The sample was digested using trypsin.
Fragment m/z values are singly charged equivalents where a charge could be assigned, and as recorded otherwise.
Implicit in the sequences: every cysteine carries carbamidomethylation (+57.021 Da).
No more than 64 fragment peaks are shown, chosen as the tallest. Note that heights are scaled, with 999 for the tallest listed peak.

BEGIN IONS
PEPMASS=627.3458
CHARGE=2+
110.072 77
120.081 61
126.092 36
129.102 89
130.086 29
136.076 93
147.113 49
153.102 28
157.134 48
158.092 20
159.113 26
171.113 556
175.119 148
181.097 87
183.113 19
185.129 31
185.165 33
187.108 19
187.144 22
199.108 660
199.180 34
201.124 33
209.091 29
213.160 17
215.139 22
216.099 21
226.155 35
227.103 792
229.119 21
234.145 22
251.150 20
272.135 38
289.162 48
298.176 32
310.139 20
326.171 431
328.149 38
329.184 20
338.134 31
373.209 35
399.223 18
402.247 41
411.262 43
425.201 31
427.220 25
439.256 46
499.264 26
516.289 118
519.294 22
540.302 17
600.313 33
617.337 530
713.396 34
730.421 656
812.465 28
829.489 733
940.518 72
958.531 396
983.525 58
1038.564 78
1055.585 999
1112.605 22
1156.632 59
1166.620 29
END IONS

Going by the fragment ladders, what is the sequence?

Precursor: m/z 627.3458; charge: 2+; neutral mass: 1252.677 Da.

The y ions, taken from the C-terminus, build up from water plus a proton (19.018):
y1 175.119: +156.101 = R
y2 289.162: +114.043 = N
y3 402.247: +113.085 = L/I
y4 516.289: +114.042 = N
y5 617.337: +101.048 = T
y6 730.421: +113.084 = L/I
y7 829.489: +99.068 = V
y8 958.531: +129.042 = E
y9 1055.585: +97.054 = P
y10 1156.632: +101.047 = T
Gap from the last y ion to MH+: 97.05 = P

Starting from a proton (1.007), the b series reads from the N-terminus:
b2 199.108: +198.101 = a gap, perhaps P + T
b4 425.201: +226.093 = a gap, perhaps E + P

Spectrum assigned to PTPEVITNLNR (calc. 1252.678 Da). These steps cannot tell L from I.

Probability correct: 99%
Labelled peaks:
y1 +R	175.119
y2 +N	289.162
y3 +L	402.247
y4 +N	516.289
y5 +T	617.337
y6 +I	730.421
y7 +V	829.489
y8 +E	958.531
y9 +P	1055.585
y10 +T	1156.632
b2 +PT	199.108
b4 +PE	425.201
y1-NH3	158.092
y2-NH3	272.135
y4-NH3	499.264
y5-NH3	600.313
y6-NH3	713.396
y7-NH3	812.465
y8-H2O	940.518
y9-NH3	1038.564
y9-H2O²⁺	519.294
b2-H2O	181.097
a2	171.113
int VI-CO	185.165
int IT-CO	187.144
int EV-CO	201.124
int PE-H2O	209.091
int VI	213.160
int IT	215.139
int TN	216.099
int PE	227.103
int EV	229.119
int TPE-H2O	310.139
int PEV	326.171
int TPE	328.149
int ITN	329.184
int TPEV	427.220
int PEVI	439.256
int PEVIT	540.302